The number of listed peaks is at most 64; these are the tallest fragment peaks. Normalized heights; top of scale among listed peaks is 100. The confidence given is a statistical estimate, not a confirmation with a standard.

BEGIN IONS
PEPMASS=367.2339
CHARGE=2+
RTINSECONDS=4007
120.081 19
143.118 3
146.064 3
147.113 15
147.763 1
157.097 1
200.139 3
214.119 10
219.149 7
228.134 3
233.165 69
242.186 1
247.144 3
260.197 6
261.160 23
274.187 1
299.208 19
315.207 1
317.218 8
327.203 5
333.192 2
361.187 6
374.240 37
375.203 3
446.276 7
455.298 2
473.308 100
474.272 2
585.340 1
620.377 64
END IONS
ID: IFVGGIK
Match confidence: toss-up
Lower-ranked matches: LFVGGIK [toss-up]
These differ only by I and L, which have the same mass.
Observed mass: 732.453 Da
Interpreted peaks (top candidate):
147.113 y1
260.197 y2
317.218 y3
374.240 y4
473.308 y5
620.377 y6
261.160 b2
474.272 b5
242.186 y2-H2O
299.208 y3-H2O
233.165 a2
446.276 a5
157.097 internal-VG
214.119 internal-VGG
219.149 internal-FV-CO
228.134 internal-GGI
247.144 internal-FV
327.203 internal-VGGI
361.187 internal-FVGG
120.081 imm(F)

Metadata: Derived from Homo sapiens. Recorded for this sample: strain: SKOV-3; material: total cell lysate; genotype: COSMC knockout (SimpleCell); medium: McCoy's 5a with 10% fetal calf serum; health: ovarian cancer; extract: VVA lectin weak affinity chromatography Tn-glycopeptide enrichment. Digestion enzyme: trypsin. Data were collected with HCD fragmentation on Orbitrap Fusion.